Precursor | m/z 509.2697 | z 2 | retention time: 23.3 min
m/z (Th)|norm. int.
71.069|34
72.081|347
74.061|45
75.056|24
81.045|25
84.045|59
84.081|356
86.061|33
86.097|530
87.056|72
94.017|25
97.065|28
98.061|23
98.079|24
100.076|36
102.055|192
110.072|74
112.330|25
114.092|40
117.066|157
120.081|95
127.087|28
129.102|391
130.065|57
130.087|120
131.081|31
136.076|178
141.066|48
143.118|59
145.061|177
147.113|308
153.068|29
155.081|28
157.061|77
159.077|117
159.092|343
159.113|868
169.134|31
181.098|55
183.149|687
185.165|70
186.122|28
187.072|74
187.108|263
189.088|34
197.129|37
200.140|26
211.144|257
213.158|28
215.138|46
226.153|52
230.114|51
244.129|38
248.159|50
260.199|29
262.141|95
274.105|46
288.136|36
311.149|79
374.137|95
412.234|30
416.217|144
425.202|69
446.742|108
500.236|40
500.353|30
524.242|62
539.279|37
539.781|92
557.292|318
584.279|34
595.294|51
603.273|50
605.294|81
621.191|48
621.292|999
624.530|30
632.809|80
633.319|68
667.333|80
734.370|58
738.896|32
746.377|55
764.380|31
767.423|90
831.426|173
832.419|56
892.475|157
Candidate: SVPIPM[+15.9949]ETK
Est. probability: 99%
Modifications: oxidation on M6 | Theoretical neutral mass: 1016.5212 Da | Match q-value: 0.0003 | From protein: Repeat protein (ANACAC_01693, B0MDQ0) | Taxon: Anaerostipes caccae | Observed mass: 1016.525 Da | Stretches of unproven order: S1-V2, M6-E7
Peak identities: y1 (147.113), y2 (248.159), y4 (524.242), y5 (621.292), y5++ (311.149), y6 (734.370), y7 (831.426), y7++ (416.217), b2 (187.108), y1-H2O (129.102), y1-NH3 (130.087), y5-CH4SO (557.292), y5-H2O (603.273), y7-CH4SO (767.423), a2 (159.113), int(PM[+15.9949]E) (374.137), Imm-V (72.081), Imm-T (74.061), Imm-E-H2O (84.045), Imm-K-NH3 (84.081), Imm-L/I (86.097), Imm-E (102.055)

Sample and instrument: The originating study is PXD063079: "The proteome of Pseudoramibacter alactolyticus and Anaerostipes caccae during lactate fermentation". The study's record names Anaerostipes caccae and Pseudoramibacter alactolyticus. Proteolysis: trypsin. Acquired on Q Exactive with HCD.